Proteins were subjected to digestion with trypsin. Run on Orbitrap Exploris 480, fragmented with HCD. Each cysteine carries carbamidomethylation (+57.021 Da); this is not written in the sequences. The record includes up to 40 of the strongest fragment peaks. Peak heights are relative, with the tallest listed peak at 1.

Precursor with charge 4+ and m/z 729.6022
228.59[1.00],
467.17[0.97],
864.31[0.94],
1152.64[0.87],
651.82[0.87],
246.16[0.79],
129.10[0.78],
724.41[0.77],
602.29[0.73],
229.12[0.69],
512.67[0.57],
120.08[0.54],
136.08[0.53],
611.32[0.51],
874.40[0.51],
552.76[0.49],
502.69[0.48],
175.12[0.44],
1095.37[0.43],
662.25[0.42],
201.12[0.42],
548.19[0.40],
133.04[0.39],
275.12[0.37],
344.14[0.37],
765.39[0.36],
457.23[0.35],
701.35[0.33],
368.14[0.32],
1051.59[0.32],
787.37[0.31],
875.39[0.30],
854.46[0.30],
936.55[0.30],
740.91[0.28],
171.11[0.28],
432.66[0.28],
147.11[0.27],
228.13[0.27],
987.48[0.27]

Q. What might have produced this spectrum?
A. HHESEDECALDLDLVTDLVLHIDAR, probability 99%

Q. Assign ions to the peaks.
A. 133.04 -> C(cam) immonium, 175.12 -> y1, 201.12 -> internal VT, 229.12 -> internal LD, 246.16 -> y2, 275.12 -> b2, 344.14 -> internal DLD, 368.14 -> b6 2+, 432.66 -> b7 2+, 457.23 -> internal LDLD, 512.67 -> b8 2+, 548.19 -> b9 2+, 611.32 -> y5, 662.25 -> b11 2+, 724.41 -> y6, 854.46 -> y15 2+, 864.31 -> b7, 936.55 -> y8, 1051.59 -> y9, 1095.37 -> b9, 1152.64 -> y10

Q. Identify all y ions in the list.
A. y1, y2, y5, y6, y8, y9, y10 and y15.

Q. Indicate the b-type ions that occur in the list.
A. b2, b6, b7, b8, b9 and b11.

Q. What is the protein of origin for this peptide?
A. ATP-dependent RNA helicase DHX30 (DHX30, Q7L2E3), residues 641 to 665.